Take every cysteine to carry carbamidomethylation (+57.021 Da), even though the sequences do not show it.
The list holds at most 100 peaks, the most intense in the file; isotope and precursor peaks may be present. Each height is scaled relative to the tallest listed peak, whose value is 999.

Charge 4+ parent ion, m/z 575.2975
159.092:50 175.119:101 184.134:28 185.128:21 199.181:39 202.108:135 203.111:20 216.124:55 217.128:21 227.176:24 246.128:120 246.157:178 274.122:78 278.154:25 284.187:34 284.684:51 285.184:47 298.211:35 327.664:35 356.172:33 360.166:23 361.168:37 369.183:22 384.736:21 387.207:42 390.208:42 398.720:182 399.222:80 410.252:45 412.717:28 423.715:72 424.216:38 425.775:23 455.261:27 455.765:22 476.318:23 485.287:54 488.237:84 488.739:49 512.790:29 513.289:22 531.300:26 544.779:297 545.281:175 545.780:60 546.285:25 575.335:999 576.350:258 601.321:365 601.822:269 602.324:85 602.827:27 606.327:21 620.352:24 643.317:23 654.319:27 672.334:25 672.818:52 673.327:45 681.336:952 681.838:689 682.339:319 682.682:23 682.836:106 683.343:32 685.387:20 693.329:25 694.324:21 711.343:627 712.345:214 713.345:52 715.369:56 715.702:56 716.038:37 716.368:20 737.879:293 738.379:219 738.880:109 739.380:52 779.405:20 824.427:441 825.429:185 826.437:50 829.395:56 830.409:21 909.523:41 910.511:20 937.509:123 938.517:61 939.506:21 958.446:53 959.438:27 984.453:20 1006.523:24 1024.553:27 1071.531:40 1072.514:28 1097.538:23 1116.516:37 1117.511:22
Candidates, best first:
- GPVREGDILCLLEWEREAR (99%)
Modifications: only the fixed ones
Calculated mass: 2297.1586 Da
Organism: Ectocarpus siliculosus
Precursor neutral mass: 2297.161 Da
What each peak is:
| m/z | ion |
|---|---|
| 159.092 | immonium W |
| 175.119 | y(1) |
| 199.181 | internal-IL-CO |
| 227.176 | internal-IL |
| 246.128 | internal-LC-CO |
| 246.157 | y(2) |
| 274.122 | internal-LC |
| 356.172 | b(7)^2 |
| 387.207 | internal-ILC |
| 399.222 | internal-GDIL |
| 410.252 | b(4) |
| 412.717 | b(8)^2 |
| 423.715 | y(6)^2 |
| 424.216 | y(6)^2 isotope |
| 488.237 | y(7)^2 |
| 488.739 | y(7)^2 isotope |
| 513.289 | y(4)-H2O |
| 531.300 | y(4) |
| 544.779 | y(8)^2 |
| 545.281 | y(8)^2 isotope |
| 545.780 | y(8)^2 2nd isotope |
| 546.285 | y(8)^2 3rd isotope |
| 601.321 | y(9)^2 |
| 601.822 | y(9)^2 isotope |
| 602.324 | y(9)^2 2nd isotope |
| 602.827 | y(9)^2 3rd isotope |
| 643.317 | y(5)-NH3 |
| 654.319 | internal-PVREGD |
| 672.334 | y(10)-H2O^2 |
| 672.818 | y(10)-NH3^2 |
| 681.336 | y(10)^2 |
| 681.838 | y(10)^2 isotope |
| 682.339 | y(10)^2 2nd isotope |
| 682.836 | y(10)^2 3rd isotope |
| 683.343 | a(7) |
| 693.329 | b(7)-H2O |
| 711.343 | b(7) |
| 712.345 | b(7) isotope |
| 713.345 | b(7) 2nd isotope |
| 715.369 | y(17)^3 |
| 715.702 | y(17)^3 isotope |
| 716.038 | y(17)^3 2nd isotope |
| 716.368 | y(17)^3 3rd isotope |
| 737.879 | y(11)^2 |
| 738.379 | y(11)^2 isotope |
| 738.880 | y(11)^2 2nd isotope |
| 739.380 | y(11)^2 3rd isotope |
| 824.427 | b(8) |
| 825.429 | b(8) isotope |
| 826.437 | b(8) 2nd isotope |
| 829.395 | y(6)-NH3 |
| 909.523 | a(9) |
| 937.509 | b(9) |
| 938.517 | b(9) isotope |
| 958.446 | y(7)-NH3 |
| 1071.531 | y(8)-NH3 |
| 1097.538 | b(10) |

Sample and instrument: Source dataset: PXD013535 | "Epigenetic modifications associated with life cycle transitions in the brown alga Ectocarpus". Sample origin: Ectocarpus siliculosus. Sample details: strain: Ec32; material: histones from isolated nuclei; extract: acid-extracted histones, SDS-PAGE gel band, protease digest. Proteins were cut into peptides with trypsin. Mass spectrometer: Q Exactive HF-X. Fragmentation method: HCD.